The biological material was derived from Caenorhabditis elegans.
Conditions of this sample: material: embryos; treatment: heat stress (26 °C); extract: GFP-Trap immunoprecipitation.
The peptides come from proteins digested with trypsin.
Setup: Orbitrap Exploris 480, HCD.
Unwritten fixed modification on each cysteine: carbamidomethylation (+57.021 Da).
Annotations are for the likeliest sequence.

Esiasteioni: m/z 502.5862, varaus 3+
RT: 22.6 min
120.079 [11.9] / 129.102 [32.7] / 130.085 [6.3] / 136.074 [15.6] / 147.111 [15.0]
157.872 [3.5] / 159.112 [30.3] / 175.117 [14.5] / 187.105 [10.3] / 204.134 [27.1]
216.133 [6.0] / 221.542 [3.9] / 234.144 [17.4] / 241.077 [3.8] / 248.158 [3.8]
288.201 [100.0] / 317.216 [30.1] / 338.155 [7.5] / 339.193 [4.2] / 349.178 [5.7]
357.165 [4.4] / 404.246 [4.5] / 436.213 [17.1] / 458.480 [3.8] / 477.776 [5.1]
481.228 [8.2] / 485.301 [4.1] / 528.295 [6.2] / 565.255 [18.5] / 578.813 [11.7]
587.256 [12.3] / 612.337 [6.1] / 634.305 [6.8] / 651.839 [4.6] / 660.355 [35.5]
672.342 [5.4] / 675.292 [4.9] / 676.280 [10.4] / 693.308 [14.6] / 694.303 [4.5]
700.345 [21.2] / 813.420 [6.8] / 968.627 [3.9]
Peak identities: 175.117 [y1 +R], 349.178 [y3 +SS], 436.213 [y4 +S], 565.255 [y5 +E], 693.308 [y6 +Q], 587.256 [b5], 700.345 [b6 +I], 813.420 [b7 +L], 675.292 [y6-H2O], 676.280 [y6-NH3], 338.155 [y6-H2O(2+)]
Call: KVDDEILQESSSR - near certain
Modifications: none
Chemical formula: C61H104N18O26
Precursor error: -0.1 ppm
Explained intensity: 23%
Cleavages seen: 7 of 12
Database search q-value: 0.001
Order not fixed by the main ion series: K1-E5